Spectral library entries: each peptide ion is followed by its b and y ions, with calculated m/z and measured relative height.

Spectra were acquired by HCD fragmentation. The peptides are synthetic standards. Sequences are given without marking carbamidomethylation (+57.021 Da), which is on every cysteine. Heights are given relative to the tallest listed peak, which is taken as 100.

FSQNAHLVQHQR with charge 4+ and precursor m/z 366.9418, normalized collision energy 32
```text
{175.119, 100} = y1
{220.622, 33} = y3++
{303.178, 50} = y2
{330.186, 12} = y8+++
{440.236, 94} = y3
{459.257, 60} = y7++
{494.775, 25} = y8++
{551.797, 44} = y9++
{568.295, 60} = y4
{667.363, 57} = y5
{780.448, 61} = y6
{917.506, 16} = y7
```

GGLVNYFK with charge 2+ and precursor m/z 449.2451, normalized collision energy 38
```text
{115.050, 9} = b2
{147.113, 55} = y1
{228.134, 28} = b3
{294.181, 100} = y2
{327.203, 7} = b4
{457.245, 28} = y3
{571.287, 30} = y4
{670.356, 24} = y5
```

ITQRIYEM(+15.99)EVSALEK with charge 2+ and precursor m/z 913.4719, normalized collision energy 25
```text
{147.113, 79} = y1
{276.155, 100} = y2
{389.239, 63} = y3
{460.277, 41} = y4
{499.299, 23} = b4
{547.309, 60} = y5
{590.787, 48} = b9++
{612.383, 17} = b5
{640.321, 49} = b10++
{646.377, 34} = y6
{683.837, 31} = b11++
{719.356, 19} = b12++
{775.446, 34} = b6
{806.406, 17} = y13++
{840.419, 52} = b14++
{922.455, 22} = y8
{1051.524, 18} = b8
{1180.567, 53} = b9
{1279.635, 62} = b10
{1366.667, 36} = b11
{1437.704, 74} = b12
{1550.788, 76} = b13
{1679.831, 58} = b14
```

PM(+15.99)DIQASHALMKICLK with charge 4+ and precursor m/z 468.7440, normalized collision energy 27
```text
{147.113, 66} = y1
{245.095, 26} = b2
{260.197, 38} = y2
{267.159, 16} = y4++
{331.207, 10} = y5++
{360.122, 19} = b3
{371.881, 13} = y9+++
{400.891, 12} = y10+++
{420.228, 49} = y3
{424.570, 11} = y11+++
{447.221, 9} = b12+++
{448.700, 17} = b8++
{473.206, 47} = b4
{484.219, 52} = b9++
{488.788, 36} = y8++
{504.951, 9} = y13+++
{533.312, 55} = y4
{538.260, 15} = b14+++
{540.761, 59} = b10++
{543.293, 26} = y14+++
{557.317, 81} = y9++
{575.954, 16} = b15+++
{592.305, 23} = y15+++
{600.833, 85} = y10++
{601.265, 25} = b5
{606.281, 19} = b11++
{636.352, 100} = y11++
{661.407, 23} = y5
{670.328, 14} = b12++
{672.302, 11} = b6
{700.381, 34} = y12++
{756.923, 7} = y13++
{792.447, 15} = y6
{905.531, 12} = y7
{976.568, 9} = y8
```